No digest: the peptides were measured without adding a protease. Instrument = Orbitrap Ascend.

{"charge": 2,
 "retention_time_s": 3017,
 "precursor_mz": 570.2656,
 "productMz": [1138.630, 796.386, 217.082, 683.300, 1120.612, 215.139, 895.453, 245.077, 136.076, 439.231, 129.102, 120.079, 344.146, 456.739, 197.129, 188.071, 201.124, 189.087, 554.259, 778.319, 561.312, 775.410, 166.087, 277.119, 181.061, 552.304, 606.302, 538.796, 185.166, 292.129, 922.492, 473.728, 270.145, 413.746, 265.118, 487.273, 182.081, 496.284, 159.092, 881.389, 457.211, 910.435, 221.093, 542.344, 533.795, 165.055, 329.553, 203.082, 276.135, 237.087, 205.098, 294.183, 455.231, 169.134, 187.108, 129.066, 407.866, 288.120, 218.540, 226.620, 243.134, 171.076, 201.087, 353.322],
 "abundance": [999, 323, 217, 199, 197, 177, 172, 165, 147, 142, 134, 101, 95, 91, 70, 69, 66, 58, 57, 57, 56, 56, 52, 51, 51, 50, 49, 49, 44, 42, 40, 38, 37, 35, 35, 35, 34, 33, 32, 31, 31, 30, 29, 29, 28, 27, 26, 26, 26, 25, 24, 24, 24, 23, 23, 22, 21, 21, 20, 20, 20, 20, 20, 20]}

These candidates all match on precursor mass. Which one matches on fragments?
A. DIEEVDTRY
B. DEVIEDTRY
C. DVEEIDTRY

B = DEVIEDTRY.

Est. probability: 0.99
Assigned peaks: 136.076 is immonium Y; 182.081 is y1; 217.082 is a2; 245.077 is b2; 344.146 is b3; 439.231 is y3; 554.259 is y4; 683.300 is y5; 796.386 is y6; 895.453 is y7